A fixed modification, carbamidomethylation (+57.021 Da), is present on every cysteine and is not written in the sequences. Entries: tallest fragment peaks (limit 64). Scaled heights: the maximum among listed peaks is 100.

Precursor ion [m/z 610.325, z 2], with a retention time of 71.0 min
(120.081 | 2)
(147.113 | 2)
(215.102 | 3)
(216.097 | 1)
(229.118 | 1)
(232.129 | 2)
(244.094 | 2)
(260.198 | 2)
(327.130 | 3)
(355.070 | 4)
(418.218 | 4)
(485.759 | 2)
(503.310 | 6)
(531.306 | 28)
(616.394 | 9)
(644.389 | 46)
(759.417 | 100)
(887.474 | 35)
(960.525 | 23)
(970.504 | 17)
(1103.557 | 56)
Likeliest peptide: RNFILDQTNV [99%]
Modified residues: none; Intensity explained: 74%; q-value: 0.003; Neutral mass: 1218.635 Da; Termini: one end was not made by the enzyme; Stretches of unproven order: R1-F3, N9-V10
Fragment annotation: 759.417: b6, 644.389: b5, 887.474: b7, 531.306: b4, 970.504: b8-H2O, 616.394: a5, 503.310: a4, 418.218: b3, 215.102: y2-NH3, 244.094: internal DQ, 232.129: y2, 120.081: immonium F, 485.759: b8-H2O 2+, 229.118: internal LD, 216.097: internal TN

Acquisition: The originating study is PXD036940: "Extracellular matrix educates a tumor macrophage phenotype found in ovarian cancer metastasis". The sample material stems from Homo sapiens. Recorded for this sample: clinical group: ovarian cancer metastasis; extract: ECM enrichment, urea solubilization, trypsin digest. Peptides were produced with trypsin as the protease. Spectra from Q Exactive.